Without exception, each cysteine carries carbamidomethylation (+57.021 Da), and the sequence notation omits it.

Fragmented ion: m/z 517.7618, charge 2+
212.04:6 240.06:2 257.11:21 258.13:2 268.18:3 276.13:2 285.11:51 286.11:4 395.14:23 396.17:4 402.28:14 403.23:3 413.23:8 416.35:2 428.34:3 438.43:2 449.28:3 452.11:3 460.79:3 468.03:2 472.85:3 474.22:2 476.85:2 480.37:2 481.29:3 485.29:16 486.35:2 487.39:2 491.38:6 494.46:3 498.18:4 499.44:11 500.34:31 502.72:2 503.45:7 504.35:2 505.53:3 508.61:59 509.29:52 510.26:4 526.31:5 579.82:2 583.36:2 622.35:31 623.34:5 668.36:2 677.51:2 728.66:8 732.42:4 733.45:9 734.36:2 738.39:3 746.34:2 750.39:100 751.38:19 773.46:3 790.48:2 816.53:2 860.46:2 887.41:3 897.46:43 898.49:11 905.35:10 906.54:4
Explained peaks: a2 at 257.11; b2 at 285.11; b3-18 at 395.14; b3 at 413.23; y7^2 at 449.28; precursor-18^2 at 508.61; y4 at 509.29; y4+i at 510.26; b4 at 526.31; b5 at 583.36; y5 at 622.35; y5+i at 623.34; y6-18 at 732.42; y6-17 at 733.45; y6-17+i at 734.36; b6 at 746.34; y6 at 750.39; y6+i at 751.38; b7 at 860.46; y7 at 897.46; y7+i at 898.49
Sequences that fit:
1) HFQIGYNR, probability 99%
PTMs: none | Formula: C47H67N15O12 | Precursor error: -0.3 ppm | Matched intensity: 70% | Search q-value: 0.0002 | Protein's organism: Staphylococcus aureus | Precursor neutral mass: 1033.509 Da

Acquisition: Taxon: Staphylococcus aureus subsp. aureus str. Newman. Experimental condition: strain: Newman; material: cells; medium: chemically defined medium without methionine; treatment: methionine addition after methionine deprivation; dose: 10 mM methionine; time: 60 min after methionine addition; method: Orbitrap Elite, label-free. The proteins had been digested by trypsin. The technique used to fragment the peptides was CID. Expect fragment mass errors of up to 0.5 m/z.